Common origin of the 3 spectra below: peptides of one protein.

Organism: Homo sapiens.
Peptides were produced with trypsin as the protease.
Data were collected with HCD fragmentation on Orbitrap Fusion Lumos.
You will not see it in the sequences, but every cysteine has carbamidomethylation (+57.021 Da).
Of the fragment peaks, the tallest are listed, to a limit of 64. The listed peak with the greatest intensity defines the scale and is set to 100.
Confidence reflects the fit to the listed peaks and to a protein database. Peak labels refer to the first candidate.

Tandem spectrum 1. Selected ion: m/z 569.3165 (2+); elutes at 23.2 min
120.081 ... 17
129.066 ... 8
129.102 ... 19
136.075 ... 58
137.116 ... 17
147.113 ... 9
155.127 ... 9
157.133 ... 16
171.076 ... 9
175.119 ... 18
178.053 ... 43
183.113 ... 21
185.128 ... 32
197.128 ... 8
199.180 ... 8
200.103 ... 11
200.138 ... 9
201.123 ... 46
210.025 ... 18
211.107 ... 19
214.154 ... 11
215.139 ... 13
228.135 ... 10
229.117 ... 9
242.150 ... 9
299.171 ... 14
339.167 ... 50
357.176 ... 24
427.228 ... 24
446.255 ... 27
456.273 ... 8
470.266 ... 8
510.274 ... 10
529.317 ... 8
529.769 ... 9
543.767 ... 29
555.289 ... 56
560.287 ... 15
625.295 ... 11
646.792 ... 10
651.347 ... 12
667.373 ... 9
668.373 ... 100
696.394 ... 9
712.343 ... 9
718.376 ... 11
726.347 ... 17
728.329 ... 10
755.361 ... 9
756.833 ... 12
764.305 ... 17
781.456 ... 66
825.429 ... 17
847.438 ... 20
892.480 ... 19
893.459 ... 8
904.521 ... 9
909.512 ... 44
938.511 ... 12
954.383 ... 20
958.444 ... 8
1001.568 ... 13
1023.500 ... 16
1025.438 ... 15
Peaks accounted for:
185.128 → y1
299.171 → y2
427.228 → y3
555.289 → y4
668.373 → y5
781.456 → y6
909.512 → y7
229.117 → b2
357.176 → b3
470.266 → b4
651.347 → y5-NH3
892.480 → y7-NH3
211.107 → b2-H2O
339.167 → b3-H2O
201.123 → a2
200.138 → VQ-CO internal
214.154 → QI-CO internal
228.135 → VQ internal
242.150 → QI internal
Proposed peptide: EVQILQQNR[Label:13C(6)15N(4)] - 0.99

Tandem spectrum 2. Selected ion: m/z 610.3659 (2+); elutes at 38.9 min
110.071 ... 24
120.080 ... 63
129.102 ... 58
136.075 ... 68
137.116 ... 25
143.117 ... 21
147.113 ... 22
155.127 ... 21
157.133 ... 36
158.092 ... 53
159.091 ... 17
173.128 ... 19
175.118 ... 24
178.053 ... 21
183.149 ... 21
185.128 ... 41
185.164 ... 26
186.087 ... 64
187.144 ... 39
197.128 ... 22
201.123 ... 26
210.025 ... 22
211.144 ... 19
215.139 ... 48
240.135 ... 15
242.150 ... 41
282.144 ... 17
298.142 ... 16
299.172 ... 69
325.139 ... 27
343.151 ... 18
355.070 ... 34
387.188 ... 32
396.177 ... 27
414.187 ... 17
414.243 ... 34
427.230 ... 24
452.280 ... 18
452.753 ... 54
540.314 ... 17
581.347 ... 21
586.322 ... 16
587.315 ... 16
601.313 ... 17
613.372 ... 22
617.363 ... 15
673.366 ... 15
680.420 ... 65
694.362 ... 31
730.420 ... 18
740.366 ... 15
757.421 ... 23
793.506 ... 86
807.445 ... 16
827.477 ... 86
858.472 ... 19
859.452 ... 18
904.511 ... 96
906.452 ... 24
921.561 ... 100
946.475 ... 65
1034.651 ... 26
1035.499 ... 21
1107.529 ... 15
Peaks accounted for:
155.127 → y1
581.347 → y5
680.420 → y6
793.506 → y7
921.561 → y8
1034.651 → y9
186.087 → b2
299.172 → b3
427.230 → b4
540.314 → b5
137.116 → y1-H2O
282.144 → b3-NH3
158.092 → a2
Proposed peptide: NAIQIVQQAVK[Label:13C(6)15N(2)] - 0.99

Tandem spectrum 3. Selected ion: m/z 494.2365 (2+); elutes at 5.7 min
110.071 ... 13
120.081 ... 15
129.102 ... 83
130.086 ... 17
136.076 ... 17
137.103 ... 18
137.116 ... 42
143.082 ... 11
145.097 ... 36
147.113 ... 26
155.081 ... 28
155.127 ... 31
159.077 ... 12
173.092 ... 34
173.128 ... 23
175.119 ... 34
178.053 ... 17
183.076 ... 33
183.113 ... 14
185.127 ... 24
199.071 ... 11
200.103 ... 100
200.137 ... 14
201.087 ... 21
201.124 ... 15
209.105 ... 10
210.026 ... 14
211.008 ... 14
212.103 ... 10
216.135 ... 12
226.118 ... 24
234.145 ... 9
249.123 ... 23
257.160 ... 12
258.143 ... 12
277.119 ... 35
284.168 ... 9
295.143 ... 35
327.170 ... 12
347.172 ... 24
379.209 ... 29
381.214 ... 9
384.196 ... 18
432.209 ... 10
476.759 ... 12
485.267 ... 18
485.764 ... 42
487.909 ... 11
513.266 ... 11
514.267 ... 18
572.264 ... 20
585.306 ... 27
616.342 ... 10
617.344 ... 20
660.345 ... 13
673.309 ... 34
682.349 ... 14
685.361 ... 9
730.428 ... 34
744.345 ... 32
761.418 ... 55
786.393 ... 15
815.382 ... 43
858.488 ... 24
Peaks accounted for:
155.127 → y1
384.196 → y3
572.264 → y5
673.309 → y6
744.345 → y7
815.382 → y8
173.092 → b2
137.116 → y1-H2O
155.081 → b2-H2O
226.118 → b3-H2O
145.097 → a2
216.135 → a3
Proposed peptide: ATAATGMNDK[Label:13C(6)15N(2)] - 0.99

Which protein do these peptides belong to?
Kinesin-like protein KIF14 (KIF14, Q15058).